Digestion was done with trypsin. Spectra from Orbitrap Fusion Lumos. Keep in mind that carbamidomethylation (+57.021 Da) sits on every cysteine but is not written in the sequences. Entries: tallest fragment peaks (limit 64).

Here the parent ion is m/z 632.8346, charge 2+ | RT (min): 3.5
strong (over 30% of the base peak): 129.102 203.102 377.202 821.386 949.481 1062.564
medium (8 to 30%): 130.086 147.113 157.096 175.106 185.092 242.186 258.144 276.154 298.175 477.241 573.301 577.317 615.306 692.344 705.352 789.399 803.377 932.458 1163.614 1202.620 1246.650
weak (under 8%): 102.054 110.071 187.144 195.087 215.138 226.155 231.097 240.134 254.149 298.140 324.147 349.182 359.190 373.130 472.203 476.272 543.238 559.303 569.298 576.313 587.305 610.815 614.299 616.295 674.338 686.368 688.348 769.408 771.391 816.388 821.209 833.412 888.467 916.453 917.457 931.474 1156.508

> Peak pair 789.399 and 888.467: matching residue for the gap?
For a gap of 99.068, the match is valine (V), with residue mass 99.068.

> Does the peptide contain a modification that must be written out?
No, there is none to report.

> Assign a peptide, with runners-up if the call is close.
TTLKEDTVTEK (99%)

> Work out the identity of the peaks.
147.113 [y1], 276.154 [y2], 377.202 [y3], 476.272 [y4], 577.317 [y5], 692.344 [y6], 821.386 [y7], 949.481 [y8], 1062.564 [y9], 1163.614 [y10], 203.102 [b2], 688.348 [b6], 789.399 [b7], 888.467 [b8], 129.102 [y1-H2O], 130.086 [y1-NH3], 258.144 [y2-H2O], 359.190 [y3-H2O], 559.303 [y5-H2O], 674.338 [y6-H2O], 803.377 [y7-H2O], 931.474 [y8-H2O], 932.458 [y8-NH3], 573.301 [y10-H2O(2+)], 185.092 [b2-H2O], 298.175 [b3-H2O], 771.391 [b7-H2O], 175.106 [a2], 187.144 [TL-CO internal], 215.138 [TL internal], 231.097 [TE internal], 242.186 [LK internal], 102.054 [immonium E]

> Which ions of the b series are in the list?
b2, b6, b7 and b8.

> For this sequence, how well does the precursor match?
The calculated value is m/z 632.8352, and the resulting error is -0.9 ppm.

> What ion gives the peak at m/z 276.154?
At m/z 276.154 the ion is y2, which denotes the last 2 residues (EK), charge 1+.